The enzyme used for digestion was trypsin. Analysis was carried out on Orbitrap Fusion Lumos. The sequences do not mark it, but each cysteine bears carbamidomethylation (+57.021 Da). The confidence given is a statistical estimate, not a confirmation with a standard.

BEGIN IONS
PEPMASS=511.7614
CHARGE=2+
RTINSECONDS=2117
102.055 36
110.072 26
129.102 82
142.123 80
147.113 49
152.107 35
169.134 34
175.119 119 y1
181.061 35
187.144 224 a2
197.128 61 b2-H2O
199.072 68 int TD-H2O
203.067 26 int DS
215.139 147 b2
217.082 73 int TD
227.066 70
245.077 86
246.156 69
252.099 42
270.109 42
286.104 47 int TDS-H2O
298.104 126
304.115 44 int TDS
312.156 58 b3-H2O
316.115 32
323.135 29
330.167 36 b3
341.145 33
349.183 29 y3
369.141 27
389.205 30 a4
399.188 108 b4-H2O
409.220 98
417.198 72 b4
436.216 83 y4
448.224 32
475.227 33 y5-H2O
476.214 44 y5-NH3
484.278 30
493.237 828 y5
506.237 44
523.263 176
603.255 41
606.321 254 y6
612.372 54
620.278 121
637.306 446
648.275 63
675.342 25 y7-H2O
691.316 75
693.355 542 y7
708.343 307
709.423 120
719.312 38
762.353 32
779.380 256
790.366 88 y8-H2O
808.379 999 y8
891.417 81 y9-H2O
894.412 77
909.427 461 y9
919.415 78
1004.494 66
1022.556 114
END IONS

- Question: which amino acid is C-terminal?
  R = arginine.

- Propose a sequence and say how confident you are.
  LTDSIGSSSR
Assignment confidence: 99%
Further peaks fit a co-eluting peptide: EDAANNYAR/2 at m/z 512.23, with 245.077 (b2) | 246.156 (y2) | 316.115 (b3) | 409.220 (y3) | 523.263 (y4) | 637.306 (y5) | 708.343 (y6) | 779.380 (y7) | 894.412 (y8)